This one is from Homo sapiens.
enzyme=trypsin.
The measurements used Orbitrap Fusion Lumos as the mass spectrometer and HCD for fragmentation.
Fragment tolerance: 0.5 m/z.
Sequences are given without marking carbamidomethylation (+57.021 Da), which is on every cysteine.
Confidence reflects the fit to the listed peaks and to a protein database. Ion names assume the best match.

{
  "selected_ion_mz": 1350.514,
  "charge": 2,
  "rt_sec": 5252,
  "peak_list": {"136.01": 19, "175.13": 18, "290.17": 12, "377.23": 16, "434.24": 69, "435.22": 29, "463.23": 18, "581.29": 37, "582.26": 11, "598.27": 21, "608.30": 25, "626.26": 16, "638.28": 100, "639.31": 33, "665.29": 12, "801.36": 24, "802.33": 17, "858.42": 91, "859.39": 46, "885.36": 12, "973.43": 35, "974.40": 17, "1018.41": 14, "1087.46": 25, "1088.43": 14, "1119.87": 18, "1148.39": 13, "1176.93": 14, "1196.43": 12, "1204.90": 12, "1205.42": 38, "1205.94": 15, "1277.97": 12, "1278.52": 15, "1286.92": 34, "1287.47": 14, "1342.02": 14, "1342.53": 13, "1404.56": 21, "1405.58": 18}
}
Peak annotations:
175.13 y1
290.17 y2
377.23 y3
434.24 y4
581.29 y5
638.28 y6
801.36 y7
858.42 y8
973.43 y9
1087.46 y10
1404.56 y13
1176.93 y22 2+
1205.42 y23 2+
1286.92 y24 2+
463.23 b6
626.26 b7
1018.41 b11
608.30 b7-H2O
665.29 b8-H2O
885.36 b10-H2O
1278.52 b13-H2O
598.27 a7
136.01 imm(Y)
582.26 y5 M+1
639.31 y6 M+1
859.39 y8 M+1
974.40 y9 M+1
1088.43 y10 M+1
1405.58 y13 M+1
First choice: GAYGGGYGGYDDYN[-17.0265]GYNDGYGFGSDR (favoured, 65%); else GAYGGGYGGYDDYNGYN[-17.0265]DGYGFGSDR (outside chance, 5%)
The site of the modification is ambiguous.